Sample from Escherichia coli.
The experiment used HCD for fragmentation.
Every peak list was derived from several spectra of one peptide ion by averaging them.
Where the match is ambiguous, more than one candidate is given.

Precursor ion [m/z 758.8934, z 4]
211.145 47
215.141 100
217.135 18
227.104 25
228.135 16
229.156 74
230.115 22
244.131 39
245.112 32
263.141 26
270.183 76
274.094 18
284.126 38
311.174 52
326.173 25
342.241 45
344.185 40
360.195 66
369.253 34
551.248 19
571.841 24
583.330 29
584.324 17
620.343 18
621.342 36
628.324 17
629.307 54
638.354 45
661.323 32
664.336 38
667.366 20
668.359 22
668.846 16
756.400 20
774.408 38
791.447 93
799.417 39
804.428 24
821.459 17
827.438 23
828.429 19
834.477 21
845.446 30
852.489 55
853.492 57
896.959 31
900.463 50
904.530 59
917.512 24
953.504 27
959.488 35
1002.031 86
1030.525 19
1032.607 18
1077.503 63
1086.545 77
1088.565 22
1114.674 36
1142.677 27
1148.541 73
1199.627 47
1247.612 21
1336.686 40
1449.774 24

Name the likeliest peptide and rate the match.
{"FPTVTDLANAPLDEVLHLWTGLGYYAR": "almost certain, 99%"}

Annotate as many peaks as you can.
a2 = 217.135; int. GLG = 228.135; int. PLD = 326.173; y5 = 629.307; b6 = 661.323; int. PLDEVL = 667.366; y17 3+ = 668.359; y11 2+ = 668.846; b7-H2O = 756.400; b7 = 774.408; y7 = 799.417; b8-H2O = 827.438; b8-H2O 13C = 828.429; b8 = 845.446; y15 2+ = 896.959; y8 = 900.463; y16 2+ = 953.504; b9 = 959.488; y17 2+ = 1002.031; b10 = 1030.525; y9 = 1086.545; y10 = 1199.627; y11 = 1336.686; y12 = 1449.774

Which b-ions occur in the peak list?
b6, b7, b8, b9 and b10.

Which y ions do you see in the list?
y5, y7, y8, y9, y10, y11, y12, y15, y16 and y17.

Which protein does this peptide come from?
Adenine DNA glycosylase (mutY, P17802), residues 59 to 85.